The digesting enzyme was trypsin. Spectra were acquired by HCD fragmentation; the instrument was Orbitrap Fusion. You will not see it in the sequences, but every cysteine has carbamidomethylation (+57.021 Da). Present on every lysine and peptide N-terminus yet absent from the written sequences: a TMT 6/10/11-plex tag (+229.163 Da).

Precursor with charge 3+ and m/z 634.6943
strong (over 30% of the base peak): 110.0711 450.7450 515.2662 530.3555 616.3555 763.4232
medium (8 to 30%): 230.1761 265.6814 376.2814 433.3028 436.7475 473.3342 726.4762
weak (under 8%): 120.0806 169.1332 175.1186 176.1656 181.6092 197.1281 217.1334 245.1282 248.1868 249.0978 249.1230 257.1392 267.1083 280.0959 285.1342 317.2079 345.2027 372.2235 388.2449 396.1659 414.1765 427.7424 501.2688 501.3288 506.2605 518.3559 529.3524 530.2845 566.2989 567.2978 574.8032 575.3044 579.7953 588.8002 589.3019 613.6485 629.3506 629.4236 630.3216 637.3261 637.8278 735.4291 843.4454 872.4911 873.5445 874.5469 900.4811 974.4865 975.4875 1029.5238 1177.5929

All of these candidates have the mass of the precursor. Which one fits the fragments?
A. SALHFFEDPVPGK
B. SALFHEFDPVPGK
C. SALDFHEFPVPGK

The answer is C, SALDFHEFPVPGK. For the b and y ions, the match counts are 11 for A, 11 for B and 18 for C.

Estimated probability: 99%
Explained peaks:
110.07 → Imm-H
120.08 → Imm-F
169.13 → internal PV-CO
197.13 → internal PV
217.13 → internal FP-CO
245.13 → internal FP
249.10 → internal HE-H2O
257.14 → internal FH-CO
265.68 → y3²⁺
267.11 → internal HE
285.13 → internal FH
317.21 → b1
376.28 → y1
388.24 → b2
433.30 → y2
450.75 → b6²⁺
473.33 → a3
501.33 → b3
506.26 → b7-H2O²⁺
515.27 → b7²⁺
530.36 → y3
579.80 → b8-H2O²⁺
588.80 → b8²⁺
589.30 → b8²⁺ isotope
616.36 → b4
629.42 → y4
637.33 → b9²⁺
726.48 → y5
735.43 → a5
763.42 → b5
872.49 → a6
873.54 → y6
900.48 → b6
1029.52 → b7